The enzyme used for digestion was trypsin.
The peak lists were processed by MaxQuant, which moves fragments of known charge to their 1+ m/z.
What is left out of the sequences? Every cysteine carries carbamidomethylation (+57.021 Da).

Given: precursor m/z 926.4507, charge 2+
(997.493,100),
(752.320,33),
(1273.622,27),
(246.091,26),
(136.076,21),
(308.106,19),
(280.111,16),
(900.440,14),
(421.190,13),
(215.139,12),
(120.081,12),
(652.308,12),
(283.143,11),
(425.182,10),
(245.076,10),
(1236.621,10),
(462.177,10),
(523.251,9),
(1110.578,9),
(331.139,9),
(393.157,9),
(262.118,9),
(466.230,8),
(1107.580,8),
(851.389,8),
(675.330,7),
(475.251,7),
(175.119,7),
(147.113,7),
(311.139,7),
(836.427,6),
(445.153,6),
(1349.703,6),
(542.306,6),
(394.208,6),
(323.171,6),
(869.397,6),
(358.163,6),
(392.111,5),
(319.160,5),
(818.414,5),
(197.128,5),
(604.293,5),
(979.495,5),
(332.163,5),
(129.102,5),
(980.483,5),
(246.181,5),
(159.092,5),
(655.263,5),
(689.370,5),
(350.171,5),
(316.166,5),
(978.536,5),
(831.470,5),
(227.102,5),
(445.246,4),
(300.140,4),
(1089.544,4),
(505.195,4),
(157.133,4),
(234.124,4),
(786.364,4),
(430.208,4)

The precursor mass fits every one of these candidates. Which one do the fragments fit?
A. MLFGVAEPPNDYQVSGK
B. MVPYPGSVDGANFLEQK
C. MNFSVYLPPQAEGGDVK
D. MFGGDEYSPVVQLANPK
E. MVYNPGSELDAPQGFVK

C

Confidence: high, 99%
Annotation:
  997.493 y10
  246.091 b2
  136.076 imm(Y)
  900.440 y9
  120.081 imm(F)
  462.177 b4-H2O
  523.251 int. PPQAE
  1110.578 y11
  393.157 b3
  262.118 int. NF
  675.330 y7
  475.251 y5
  147.113 y1
  394.208 int. PPQA
  323.171 int. PPQ
  604.293 y6
  332.163 int. SVY-H2O
  129.102 y1-H2O
  246.181 y2
  350.171 int. SVY
  234.124 int. NF-CO
  786.364 y8-NH3